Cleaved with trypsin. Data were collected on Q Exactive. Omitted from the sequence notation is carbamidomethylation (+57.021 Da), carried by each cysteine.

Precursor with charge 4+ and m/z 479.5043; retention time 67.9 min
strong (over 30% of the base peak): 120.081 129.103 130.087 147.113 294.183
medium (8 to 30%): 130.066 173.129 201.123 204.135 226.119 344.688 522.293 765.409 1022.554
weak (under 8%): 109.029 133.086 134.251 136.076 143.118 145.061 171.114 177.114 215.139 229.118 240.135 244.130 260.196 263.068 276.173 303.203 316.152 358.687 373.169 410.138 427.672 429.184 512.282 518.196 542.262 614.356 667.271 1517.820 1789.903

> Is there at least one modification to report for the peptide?
Reportable modification: yes; oxidation on M1.

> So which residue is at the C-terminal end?
Lysine, K.

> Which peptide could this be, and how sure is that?
M[Oxidation]DFKELIGSLDKLDFK
Estimated confidence: near certain

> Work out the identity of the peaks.
129.103 y1-H2O | 294.183 y2 | 120.081 F immonium | 147.113 y1 | 130.087 y1-NH3 | 765.409 y6 | 522.293 y4 | 173.129 internal SL-CO | 201.123 internal SL | 1022.554 y9 | 410.138 b3 | 244.130 internal DK | 667.271 b5 | 276.173 y2-H2O | 263.068 b2 | 143.118 internal IG-CO | 229.118 internal LD | 373.169 internal GSLD | 171.114 internal IG | 145.061 internal GS | 316.152 internal SLD

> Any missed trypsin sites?
2: after K4 and K12.

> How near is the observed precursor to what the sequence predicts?
From the calculated m/z, 479.5025, an error of +3.8 ppm follows.